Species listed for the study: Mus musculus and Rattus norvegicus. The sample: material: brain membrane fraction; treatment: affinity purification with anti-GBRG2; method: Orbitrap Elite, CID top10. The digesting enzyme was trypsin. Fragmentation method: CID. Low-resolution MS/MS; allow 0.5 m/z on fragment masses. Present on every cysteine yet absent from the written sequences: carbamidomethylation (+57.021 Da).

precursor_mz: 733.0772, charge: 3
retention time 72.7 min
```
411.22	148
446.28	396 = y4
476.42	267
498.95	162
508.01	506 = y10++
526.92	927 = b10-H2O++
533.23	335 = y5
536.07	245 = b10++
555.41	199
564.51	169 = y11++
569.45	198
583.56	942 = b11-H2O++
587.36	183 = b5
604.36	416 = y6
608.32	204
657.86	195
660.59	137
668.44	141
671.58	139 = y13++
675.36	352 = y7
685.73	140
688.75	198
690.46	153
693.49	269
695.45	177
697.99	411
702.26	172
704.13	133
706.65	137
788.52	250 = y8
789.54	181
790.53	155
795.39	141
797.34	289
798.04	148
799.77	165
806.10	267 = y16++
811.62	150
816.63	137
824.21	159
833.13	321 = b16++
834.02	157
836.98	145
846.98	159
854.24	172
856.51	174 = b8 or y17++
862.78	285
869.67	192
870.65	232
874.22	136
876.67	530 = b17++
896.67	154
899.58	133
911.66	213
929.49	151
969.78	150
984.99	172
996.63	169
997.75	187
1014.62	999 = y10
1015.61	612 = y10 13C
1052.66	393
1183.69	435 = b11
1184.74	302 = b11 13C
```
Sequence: (fo)-SRLTTPATLTLPEIAASGLTR
Reliability: 35%
Lower-ranked matches: S(fo)RLTTPATLTLPEIAASGLTR (prob. 15%); SRLTT(fo)PATLTLPEIAASGLTR (prob. 15%); SRLT(fo)TPATLTLPEIAASGLTR (prob. 10%)
These differ only in where the modification sits.
Precursor neutral mass: 2196.210 Da